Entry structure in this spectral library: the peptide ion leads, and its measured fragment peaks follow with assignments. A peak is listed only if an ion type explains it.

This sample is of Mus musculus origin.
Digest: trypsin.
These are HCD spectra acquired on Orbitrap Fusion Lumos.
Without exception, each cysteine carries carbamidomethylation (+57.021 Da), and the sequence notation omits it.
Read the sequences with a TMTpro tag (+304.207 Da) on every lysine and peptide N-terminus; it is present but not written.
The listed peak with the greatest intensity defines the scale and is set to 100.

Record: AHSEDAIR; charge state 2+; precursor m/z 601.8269
110.071 14 imm. H
175.119 59 y1
288.203 7 y2
305.216 10 tag ion
359.240 100 y3
376.252 24 b1
422.709 52 b5²⁺
458.229 37 b6²⁺
474.267 25 y4
513.311 14 b2
592.819 8 prec-H2O²⁺
690.339 10 y6
827.399 24 y7
844.413 45 b5
915.449 21 b6
Estimated probability: 0.99

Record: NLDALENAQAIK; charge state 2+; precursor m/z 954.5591
305.214 32 tag ion
391.264 11 a1
419.257 33 b1
451.320 100 y1
564.404 22 y2
635.440 29 y3
647.369 56 b3
718.406 39 b4
831.489 18 b5
948.575 12 y6
960.530 22 b6
1074.573 15 b7
1145.606 17 b8
1146.615 21 b8 isotope
1344.697 15 b10
1345.706 19 b10 isotope
Estimated probability: 0.99

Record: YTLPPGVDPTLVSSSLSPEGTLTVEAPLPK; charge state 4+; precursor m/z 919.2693
171.113 3 int(PT-CO)
181.097 8 int(PT-H2O)
183.149 8 int(LP-CO)
199.108 6 int(PT)
201.123 3 int(SL)
211.144 5 int(LP)
227.103 3 int(PE)
252.135 3 int(PPG)
274.690 10 y2²⁺
284.125 4 int(PEG)
294.182 5 int(TLP-H2O)
296.124 14 int(DPT-H2O)
305.215 3 tag ion
312.192 4 int(TLP)
314.135 6 int(DPT)
351.203 4 int(PPGV)
369.178 4 int(PGVD)
385.172 5 int(PEGT)
411.261 2 int(PTLV)
451.321 9 y1
466.230 24 int(PPGVD)
468.278 6 b1
498.257 3 int(PEGTL)
548.374 100 y2
551.316 3 b2-H2O
567.276 2 int(PGVDPT)
569.327 14 b2
599.303 3 int(PEGTLT)
654.415 5 a3
661.458 4 y3
664.405 6 b3-H2O
682.411 77 b3
758.511 48 y4
779.464 5 b4
829.549 10 y5
933.538 5 b6
958.592 7 y6
1004.618 2 a7
1032.606 27 b7
1057.659 3 y7
1147.634 29 b8
1158.709 3 y8
Estimated probability: 0.99

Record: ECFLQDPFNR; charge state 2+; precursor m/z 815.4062
120.080 2 imm. F
158.092 2 y1-NH3
175.119 10 y1
272.136 4 y2-NH3
305.214 7 tag ion
359.172 3 int(PFN)
406.262 3 a1
434.256 7 b1
516.255 10 y4-NH3
533.283 100 y4
594.289 4 b2
713.360 3 a3
741.360 6 b3
854.437 4 b4
982.503 2 b5
1097.525 13 b6
Estimated probability: 0.99

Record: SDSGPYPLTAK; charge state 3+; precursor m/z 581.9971
145.097 3 int(TA-CO)
173.092 2 int(TA)
183.149 33 int(PL-CO)
211.144 16 int(PL)
215.139 4 int(LT)
294.181 10 int(PLT-H2O)
305.214 8 tag ion
312.191 9 int(PLT)
359.743 4 y4-H2O²⁺
392.246 5 b1
408.269 12 y5-H2O²⁺
417.275 6 y5²⁺
451.320 52 y1
507.273 13 b2
522.357 48 y2
576.297 3 b3-H2O
594.306 10 b3
605.396 3 y3-H2O
623.405 71 y3
633.317 13 b4-H2O
651.327 100 b4
718.482 3 y4-H2O
736.490 17 y4
748.380 9 b5
815.532 4 y5-H2O
833.543 20 y5
883.449 42 a6
893.432 7 b6-H2O
911.443 69 b6
Estimated probability: 0.99

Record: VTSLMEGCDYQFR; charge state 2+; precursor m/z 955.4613
120.081 5 imm. F
136.076 10 imm. Y
158.092 10 y1-NH3
175.119 35 y1
276.065 4 int(CD)
292.129 7 int(YQ)
305.161 14 y2-NH3
305.215 35 tag ion
322.188 5 y2
333.087 7 int(GCD)
376.288 40 a1
404.283 53 b1
450.246 6 y3
496.151 5 int(GCDY)
505.331 14 b2
574.352 6 b3-H2O
592.363 21 b3
613.310 100 y4
677.453 7 a4
687.436 5 b4-H2O
705.447 22 b4
711.311 4 y5-NH3
728.334 5 y5
836.488 14 b5
945.390 30 y7
946.390 32 y7 isotope
946.952 6 prec-NH3²⁺
965.530 12 b6
1022.551 6 b7
1074.429 8 y8
1075.433 10 y8 isotope
1205.471 9 y9
1297.609 9 b9
1298.603 12 b9 isotope
1318.556 7 y10
1319.561 7 y10 isotope
1405.591 4 y11
1506.636 9 y12
Estimated probability: 0.99